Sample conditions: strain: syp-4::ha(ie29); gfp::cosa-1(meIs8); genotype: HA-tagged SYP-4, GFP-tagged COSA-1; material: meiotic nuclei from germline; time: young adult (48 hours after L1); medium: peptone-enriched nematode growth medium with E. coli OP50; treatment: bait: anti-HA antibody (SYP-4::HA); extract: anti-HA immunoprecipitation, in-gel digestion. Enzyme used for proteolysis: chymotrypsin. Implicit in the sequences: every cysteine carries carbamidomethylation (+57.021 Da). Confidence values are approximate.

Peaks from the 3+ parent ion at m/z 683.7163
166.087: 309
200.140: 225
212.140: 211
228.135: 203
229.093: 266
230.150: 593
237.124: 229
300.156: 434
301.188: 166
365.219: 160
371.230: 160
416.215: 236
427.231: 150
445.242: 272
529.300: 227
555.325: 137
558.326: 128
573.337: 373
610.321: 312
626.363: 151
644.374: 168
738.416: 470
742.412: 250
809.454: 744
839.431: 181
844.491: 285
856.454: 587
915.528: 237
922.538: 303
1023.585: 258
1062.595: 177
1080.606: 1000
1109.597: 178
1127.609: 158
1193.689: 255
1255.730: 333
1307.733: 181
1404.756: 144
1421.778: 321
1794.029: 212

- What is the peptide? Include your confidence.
  1. TKADLVNNLGTIAKSGTKAF | 99%

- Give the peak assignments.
  166.087 -> y1, 200.140 -> int(KA), 212.140 -> b2-18, 228.135 -> int(NL), 229.093 -> int(NN), 230.150 -> b2, 237.124 -> y2, 300.156 -> int(ADL), 301.188 -> b3, 365.219 -> y3, 416.215 -> b4, 529.300 -> b5, 610.321 -> y6, 738.416 -> y7, 742.412 -> b7, 809.454 -> y8, 839.431 -> b8-17, 856.454 -> b8, 922.538 -> y9, 1023.585 -> y10, 1062.595 -> y11-18, 1080.606 -> y11, 1109.597 -> b11-18, 1127.609 -> b11, 1193.689 -> y12, 1307.733 -> y13, 1404.756 -> y14-17, 1421.778 -> y14

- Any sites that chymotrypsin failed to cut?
  missed=2; after L5 and L9.

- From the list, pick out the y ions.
  y1, y2, y3, y6, y7, y8, y9, y10, y11, y12, y13 and y14.

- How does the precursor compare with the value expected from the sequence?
  The calculated value is m/z 683.7161, and the resulting error is +0.2 ppm.